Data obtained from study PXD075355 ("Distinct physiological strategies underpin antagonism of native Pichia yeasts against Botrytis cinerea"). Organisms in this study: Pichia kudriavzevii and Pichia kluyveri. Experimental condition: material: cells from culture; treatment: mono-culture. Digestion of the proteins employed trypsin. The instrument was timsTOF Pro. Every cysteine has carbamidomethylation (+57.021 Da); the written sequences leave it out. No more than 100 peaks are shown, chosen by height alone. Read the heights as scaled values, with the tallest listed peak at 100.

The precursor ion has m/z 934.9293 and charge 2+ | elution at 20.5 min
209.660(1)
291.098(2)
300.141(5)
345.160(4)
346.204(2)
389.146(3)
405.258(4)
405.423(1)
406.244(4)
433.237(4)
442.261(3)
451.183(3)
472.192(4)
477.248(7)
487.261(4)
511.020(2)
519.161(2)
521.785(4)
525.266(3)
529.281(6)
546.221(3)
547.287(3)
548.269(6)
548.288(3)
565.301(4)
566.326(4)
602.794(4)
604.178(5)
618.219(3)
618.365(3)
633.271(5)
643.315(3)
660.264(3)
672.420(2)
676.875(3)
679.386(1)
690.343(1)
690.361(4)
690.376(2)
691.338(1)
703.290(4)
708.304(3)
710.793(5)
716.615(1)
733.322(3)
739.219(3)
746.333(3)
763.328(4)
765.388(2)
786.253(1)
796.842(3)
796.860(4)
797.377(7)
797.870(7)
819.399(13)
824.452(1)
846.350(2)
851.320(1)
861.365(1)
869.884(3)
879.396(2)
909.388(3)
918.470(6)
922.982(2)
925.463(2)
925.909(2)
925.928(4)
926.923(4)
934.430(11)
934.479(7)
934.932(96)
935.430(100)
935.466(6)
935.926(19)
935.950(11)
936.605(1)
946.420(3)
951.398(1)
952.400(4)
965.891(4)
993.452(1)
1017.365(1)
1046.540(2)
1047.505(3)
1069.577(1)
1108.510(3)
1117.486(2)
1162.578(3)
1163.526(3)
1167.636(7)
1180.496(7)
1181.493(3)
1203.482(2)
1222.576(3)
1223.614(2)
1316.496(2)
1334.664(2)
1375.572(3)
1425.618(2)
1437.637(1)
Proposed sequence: LYGVDCNQ[Deamidated]VENVMQAK
Match confidence: toss-up
Other contenders: LYGVDCN[Deamidated]QVENVMQAK (toss-up)
Too few site-determining ions to place the modification firmly.
Source protein: Family 17 glucosidase (DAPK24_045580, A0AAV5R9C2) | Location: 149-164 | Observed mass: 1867.844 Da
Identified fragments, assuming the first: {"346.204": "y3 +QAK", "477.248": "y4 +M", "690.361": "y6 +NV", "819.399": "y7 +E", "918.470": "y8 +V", "1047.505": "y9 +Q[Deamidated]", "796.860": "y14²⁺", "433.237": "b4", "548.269": "b5 +D", "708.304": "b6 +C", "951.398": "b8 +NQ[Deamidated]", "869.884": "y15-NH3²⁺", "1375.572": "b12-NH3", "925.928": "precursor-H2O²⁺", "934.932": "precursor²⁺", "345.160": "int(NVM)", "935.430": "precursor²⁺ 13C", "935.926": "precursor²⁺ 13C2"}